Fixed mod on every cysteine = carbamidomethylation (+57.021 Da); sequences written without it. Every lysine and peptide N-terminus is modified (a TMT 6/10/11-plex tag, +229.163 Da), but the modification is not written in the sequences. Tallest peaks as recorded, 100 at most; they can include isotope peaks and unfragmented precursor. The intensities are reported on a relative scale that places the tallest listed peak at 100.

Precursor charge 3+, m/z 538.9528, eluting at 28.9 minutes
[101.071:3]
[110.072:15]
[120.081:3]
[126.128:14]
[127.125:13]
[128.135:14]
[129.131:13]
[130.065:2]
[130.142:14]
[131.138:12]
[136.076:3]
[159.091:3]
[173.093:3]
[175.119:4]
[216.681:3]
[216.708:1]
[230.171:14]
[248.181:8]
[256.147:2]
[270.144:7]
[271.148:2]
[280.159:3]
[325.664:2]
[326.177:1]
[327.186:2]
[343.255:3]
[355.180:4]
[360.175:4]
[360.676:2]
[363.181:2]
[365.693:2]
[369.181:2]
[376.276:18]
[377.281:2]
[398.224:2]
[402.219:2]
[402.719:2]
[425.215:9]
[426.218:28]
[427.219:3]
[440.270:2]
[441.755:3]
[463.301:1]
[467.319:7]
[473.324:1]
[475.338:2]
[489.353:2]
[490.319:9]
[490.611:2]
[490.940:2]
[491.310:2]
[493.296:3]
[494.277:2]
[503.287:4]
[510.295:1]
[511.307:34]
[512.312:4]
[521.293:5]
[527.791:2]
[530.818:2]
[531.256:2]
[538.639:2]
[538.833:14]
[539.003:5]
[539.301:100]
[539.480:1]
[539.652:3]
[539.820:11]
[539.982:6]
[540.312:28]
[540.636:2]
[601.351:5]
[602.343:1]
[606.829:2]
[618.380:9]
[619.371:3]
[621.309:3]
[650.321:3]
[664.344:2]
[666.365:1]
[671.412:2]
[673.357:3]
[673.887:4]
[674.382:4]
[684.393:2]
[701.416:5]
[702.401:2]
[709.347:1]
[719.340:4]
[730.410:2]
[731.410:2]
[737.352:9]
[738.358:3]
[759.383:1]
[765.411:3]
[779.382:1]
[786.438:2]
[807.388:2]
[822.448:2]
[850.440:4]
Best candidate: LCM[Oxidation]SLM[Oxidation]QNK - confident
Mods: oxidation on M3 and oxidation on M6
Elemental formula: C61[13C]8H121N15[15N]2O20S3
Calculated monoisotopic mass: 1613.8345 Da
Precursor mass error: +1.3 ppm
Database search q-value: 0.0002
From protein: 26S proteasome non-ATPase regulatory subunit 1 (Psmd1, O88761)
Protein positions: 183-191
Taxon: Rattus norvegicus
Interpreted peaks: Imm-Q at 101.071, reporter ion at 126.128, reporter ion at 127.125, reporter ion at 128.135, reporter ion at 129.131, reporter ion at 130.142, reporter ion at 131.138, cleaved tag at 230.171, b1 at 343.255, y1 at 376.276, y1 M+1 at 377.281, y2 at 490.319, b2 at 503.287, y3-NH3 at 601.351, y3 at 618.380, b3 at 650.321, b4-CH4SO at 673.357, y4-CH4SO at 701.416, b4-H2O at 719.340, b4 at 737.352, b4 M+1 at 738.358, y4 at 765.411, b5-CH4SO at 786.438, a5 at 822.448, b5 at 850.440

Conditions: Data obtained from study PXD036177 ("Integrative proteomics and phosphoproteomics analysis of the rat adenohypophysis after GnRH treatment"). The sample under study is from Rattus norvegicus. The sample: material: adenohypophysis; multiplexed conditions: negative control and GnRH (gonadorelin) treated. Protease: trypsin. Acquisition details: instrument Q Exactive HF, fragmentation HCD.